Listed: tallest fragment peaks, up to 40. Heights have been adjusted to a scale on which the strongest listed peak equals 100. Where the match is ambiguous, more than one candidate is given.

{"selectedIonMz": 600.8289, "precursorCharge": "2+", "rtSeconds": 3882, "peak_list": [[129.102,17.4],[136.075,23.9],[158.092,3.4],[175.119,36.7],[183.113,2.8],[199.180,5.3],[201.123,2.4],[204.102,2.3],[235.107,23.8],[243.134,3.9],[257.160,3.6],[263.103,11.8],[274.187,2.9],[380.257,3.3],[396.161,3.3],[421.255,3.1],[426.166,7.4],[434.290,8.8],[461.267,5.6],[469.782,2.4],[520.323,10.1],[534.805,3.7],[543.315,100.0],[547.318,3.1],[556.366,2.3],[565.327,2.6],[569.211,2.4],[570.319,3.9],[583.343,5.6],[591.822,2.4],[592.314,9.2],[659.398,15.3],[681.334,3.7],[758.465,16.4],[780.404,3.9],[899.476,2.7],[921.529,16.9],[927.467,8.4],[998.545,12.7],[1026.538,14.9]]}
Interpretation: DFYVRVFVR (99%)
Modifications: none; Molecular formula: C58H85N15O13; Monoisotopic mass: 1199.6451 Da; Intensity explained: 83%; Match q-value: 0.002; Protein match: tRNA (guanine(26)-N(2))-dimethyltransferase (TRMT1, Q9NXH9); Observed mass: 1199.643 Da
Peak labels: 543.315 (y8++), 175.119 (y1), 136.075 (Y immonium), 235.107 (a2), 921.529 (y7-NH3), 758.465 (y6-NH3), 659.398 (y5-NH3), 1026.538 (b8), 998.545 (a8), 263.103 (b2), 520.323 (y4), 592.314 (parent-NH3++), 927.467 (b7), 426.166 (b3), 461.267 (y7-NH3++), 780.404 (b6), 681.334 (b5), 534.805 (y8-NH3++), 257.160 (y2-NH3), 158.092 (y1-NH3), 421.255 (y3), 274.187 (y2), 899.476 (a7), 591.822 (parent-H2O++), 469.782 (y7++)

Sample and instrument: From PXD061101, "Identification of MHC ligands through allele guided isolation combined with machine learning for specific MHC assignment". Biological source: Homo sapiens. Conditions of this sample: strain: LP-1; material: cell line MHC class I immunopeptides; extract: 50% acetonitrile C18 elution. No protease step here; the peptides were measured undigested. Acquisition: HCD on Q Exactive.